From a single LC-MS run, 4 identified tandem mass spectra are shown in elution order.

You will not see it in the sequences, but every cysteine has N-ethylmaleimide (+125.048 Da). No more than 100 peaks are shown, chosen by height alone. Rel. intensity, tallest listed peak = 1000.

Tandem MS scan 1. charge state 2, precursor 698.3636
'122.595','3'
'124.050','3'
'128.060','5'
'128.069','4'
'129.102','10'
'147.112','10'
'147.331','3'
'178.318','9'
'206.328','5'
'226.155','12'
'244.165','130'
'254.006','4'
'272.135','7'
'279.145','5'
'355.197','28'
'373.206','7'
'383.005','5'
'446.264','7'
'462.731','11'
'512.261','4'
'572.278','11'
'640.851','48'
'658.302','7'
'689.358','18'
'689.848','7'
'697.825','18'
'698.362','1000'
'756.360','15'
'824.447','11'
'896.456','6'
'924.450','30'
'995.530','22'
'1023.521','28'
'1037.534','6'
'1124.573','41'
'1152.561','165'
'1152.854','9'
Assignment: DRQTAPSPAVEPK [0.99]
Modifications: none | Observed mass: 1394.713 Da | Residues whose order the peaks leave open: Q3-A5, P6-S7, P8-A9
What each peak is: [(147.112, "y1"), (244.165, "y2"), (373.206, "y3"), (824.447, "y8"), (640.851, "y12^2"), (272.135, "b2"), (572.278, "b5"), (756.360, "b7"), (924.450, "b9"), (462.731, "b9^2"), (1023.521, "b10"), (512.261, "b10^2"), (1152.561, "b11"), (129.102, "y1-H2O"), (226.155, "y2-H2O"), (355.197, "y3-H2O"), (896.456, "a9"), (995.530, "a10"), (1124.573, "a11"), (689.358, "parent-H2O^2"), (689.848, "parent-NH3^2"), (698.362, "parent^2")]

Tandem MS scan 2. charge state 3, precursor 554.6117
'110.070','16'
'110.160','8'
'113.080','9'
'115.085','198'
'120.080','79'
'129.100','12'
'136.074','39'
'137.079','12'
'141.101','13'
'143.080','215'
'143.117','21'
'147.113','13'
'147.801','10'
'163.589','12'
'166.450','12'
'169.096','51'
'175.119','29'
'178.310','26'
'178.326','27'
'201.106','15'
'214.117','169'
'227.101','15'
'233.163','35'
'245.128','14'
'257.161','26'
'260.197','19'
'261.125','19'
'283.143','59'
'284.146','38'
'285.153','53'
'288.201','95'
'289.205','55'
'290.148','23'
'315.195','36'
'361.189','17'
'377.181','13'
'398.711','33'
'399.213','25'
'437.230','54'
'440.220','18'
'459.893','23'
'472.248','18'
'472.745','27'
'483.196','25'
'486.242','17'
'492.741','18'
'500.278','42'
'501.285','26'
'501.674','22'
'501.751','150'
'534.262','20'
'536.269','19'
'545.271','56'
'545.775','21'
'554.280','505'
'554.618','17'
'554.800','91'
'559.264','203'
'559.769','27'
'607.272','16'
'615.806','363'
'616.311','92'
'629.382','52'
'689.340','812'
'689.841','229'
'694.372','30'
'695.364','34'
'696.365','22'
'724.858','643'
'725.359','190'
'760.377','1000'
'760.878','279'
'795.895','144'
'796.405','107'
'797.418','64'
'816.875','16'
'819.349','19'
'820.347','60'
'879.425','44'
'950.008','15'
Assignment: AAAAFIDEEDIANRR [0.99]
Modifications: none | Observed mass: 1660.813 Da | Residues whose order the peaks leave open: E9-D10, I11-R14
What each peak is: [(175.119, "y1"), (629.382, "y5"), (315.195, "y5^2"), (437.230, "y7^2"), (501.751, "y8^2"), (559.264, "y9^2"), (615.806, "y10^2"), (689.340, "y11^2"), (724.858, "y12^2"), (760.377, "y13^2"), (795.895, "y14^2"), (143.080, "b2"), (214.117, "b3"), (285.153, "b4"), (492.741, "y8-H2O^2"), (115.085, "a2"), (257.161, "a4"), (290.148, "internal-AAF"), (361.189, "internal-AAAF"), (120.080, "imm(F)"), (559.769, "y9^2+i"), (616.311, "y10^2+i"), (689.841, "y11^2+i"), (725.359, "y12^2+i"), (760.878, "y13^2+i")]

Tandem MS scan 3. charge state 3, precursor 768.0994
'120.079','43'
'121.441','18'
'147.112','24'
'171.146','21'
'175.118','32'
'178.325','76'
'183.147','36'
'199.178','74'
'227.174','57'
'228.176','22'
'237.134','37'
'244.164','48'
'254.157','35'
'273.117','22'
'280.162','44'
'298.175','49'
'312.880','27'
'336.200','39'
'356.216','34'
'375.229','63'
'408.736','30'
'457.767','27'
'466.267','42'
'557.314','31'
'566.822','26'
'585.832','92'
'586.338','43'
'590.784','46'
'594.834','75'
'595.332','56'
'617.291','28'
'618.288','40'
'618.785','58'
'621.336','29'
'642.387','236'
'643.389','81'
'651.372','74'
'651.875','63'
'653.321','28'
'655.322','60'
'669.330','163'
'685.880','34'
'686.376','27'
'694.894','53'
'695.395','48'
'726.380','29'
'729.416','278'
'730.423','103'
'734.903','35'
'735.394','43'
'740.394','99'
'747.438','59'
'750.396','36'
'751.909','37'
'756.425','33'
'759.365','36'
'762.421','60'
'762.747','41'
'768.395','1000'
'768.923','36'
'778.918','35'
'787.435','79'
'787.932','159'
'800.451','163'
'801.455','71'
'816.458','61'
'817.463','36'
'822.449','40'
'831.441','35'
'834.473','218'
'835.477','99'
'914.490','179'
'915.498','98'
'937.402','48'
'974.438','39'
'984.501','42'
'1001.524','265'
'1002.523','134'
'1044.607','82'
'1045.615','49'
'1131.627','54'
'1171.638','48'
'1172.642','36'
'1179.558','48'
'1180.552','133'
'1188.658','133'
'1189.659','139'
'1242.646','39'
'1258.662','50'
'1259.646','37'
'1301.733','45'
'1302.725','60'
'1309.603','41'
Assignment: RPPPSVLSPLSGLSNASPAVSLR [0.99]
Modifications: none | Protein match: Conserved oligomeric Golgi complex subunit 1 (FGENESH: predicted gene_7.288, A0A0K3CHF3) | Position in protein: 30-52 | Protein's organism: Rhodotorula toruloides | Observed mass: 2301.276 Da | Residues whose order the peaks leave open: R1-P2, P3-L7, P18-V20, S21-L22
What each peak is: [(175.118, "y1"), (375.229, "y3"), (642.387, "y6"), (729.416, "y7"), (800.451, "y8"), (914.490, "y9"), (1001.524, "y10"), (1171.638, "y12"), (1258.662, "y13"), (734.903, "y15^2"), (254.157, "b2"), (747.438, "b7"), (834.473, "b8"), (466.267, "b9^2"), (1044.607, "b10"), (1131.627, "b11"), (1188.658, "b12"), (594.834, "b12^2"), (1301.733, "b13"), (651.372, "b13^2"), (694.894, "b14^2"), (751.909, "b15^2"), (787.435, "b16^2"), (984.501, "y10-NH3"), (726.380, "y15-NH3^2"), (237.134, "b2-NH3"), (816.458, "b8-H2O"), (408.736, "b8-H2O^2"), (557.314, "b11-H2O^2"), (585.832, "b12-H2O^2"), (685.880, "b14-H2O^2"), (778.918, "b16-NH3^2"), (762.421, "parent-NH3^3"), (273.117, "internal-SNA"), (280.162, "internal-LSP-H2O"), (298.175, "internal-LSP"), (586.338, "b12-H2O^2+i"), (595.332, "b12^2+i"), (643.389, "y6+i"), (651.875, "b13^2+i"), (686.376, "b14-H2O^2+i"), (695.395, "b14^2+i"), (730.423, "y7+i"), (801.455, "y8+i"), (817.463, "b8-H2O+i"), (835.477, "b8+i"), (915.498, "y9+i"), (1002.523, "y10+i"), (1045.615, "b10+i"), (1172.642, "y12+i"), (1189.659, "b12+i"), (1302.725, "b13+i")]

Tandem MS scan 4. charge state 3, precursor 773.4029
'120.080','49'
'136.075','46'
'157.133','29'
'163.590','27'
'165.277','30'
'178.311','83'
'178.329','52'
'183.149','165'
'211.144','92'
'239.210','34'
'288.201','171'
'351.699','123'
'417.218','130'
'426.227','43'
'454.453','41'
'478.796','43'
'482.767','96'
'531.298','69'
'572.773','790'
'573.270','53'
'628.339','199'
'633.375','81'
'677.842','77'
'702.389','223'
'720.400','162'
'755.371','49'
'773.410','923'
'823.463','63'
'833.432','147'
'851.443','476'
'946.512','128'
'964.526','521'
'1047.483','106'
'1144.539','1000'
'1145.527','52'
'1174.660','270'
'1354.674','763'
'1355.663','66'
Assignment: HTLPAISMIPIPSSNMPQDLR [0.90]
Modifications: none | Observed mass: 2317.187 Da | Residues whose order the peaks leave open: H1-I6, S13-M16, P17-D19, L20-R21
What each peak is: [(288.201, "y2"), (628.339, "y5"), (1047.483, "y9"), (1144.539, "y10"), (572.773, "y10^2"), (1354.674, "y12"), (677.842, "y12^2"), (633.375, "b6"), (720.400, "b7"), (851.443, "b8"), (426.227, "b8^2"), (964.526, "b9"), (482.767, "b9^2"), (531.298, "b10^2"), (1174.660, "b11"), (702.389, "b7-H2O"), (351.699, "b7-H2O^2"), (833.432, "b8-H2O"), (417.218, "b8-H2O^2"), (946.512, "b9-H2O"), (183.149, "internal-LP-CO"), (211.144, "internal-LP"), (573.270, "y10^2+i")]

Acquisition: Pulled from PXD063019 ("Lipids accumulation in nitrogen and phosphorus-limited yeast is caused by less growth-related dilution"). Species in the dataset: Yarrowia lipolytica and Rhodotorula toruloides. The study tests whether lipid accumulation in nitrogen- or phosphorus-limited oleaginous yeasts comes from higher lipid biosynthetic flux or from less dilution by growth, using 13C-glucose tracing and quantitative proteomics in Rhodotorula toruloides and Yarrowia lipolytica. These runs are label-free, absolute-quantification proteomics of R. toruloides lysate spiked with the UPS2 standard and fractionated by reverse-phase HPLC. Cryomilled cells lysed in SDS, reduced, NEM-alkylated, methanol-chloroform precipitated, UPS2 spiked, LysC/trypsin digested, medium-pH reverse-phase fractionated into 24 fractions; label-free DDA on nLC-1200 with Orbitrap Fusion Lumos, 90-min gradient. Conditions of this sample: strain: IFO0880; material: cells; method: label-free data-dependent acquisition, Orbitrap Fusion Lumos. The proteins were cleaved with trypsin. How were the ions fragmented? By HCD.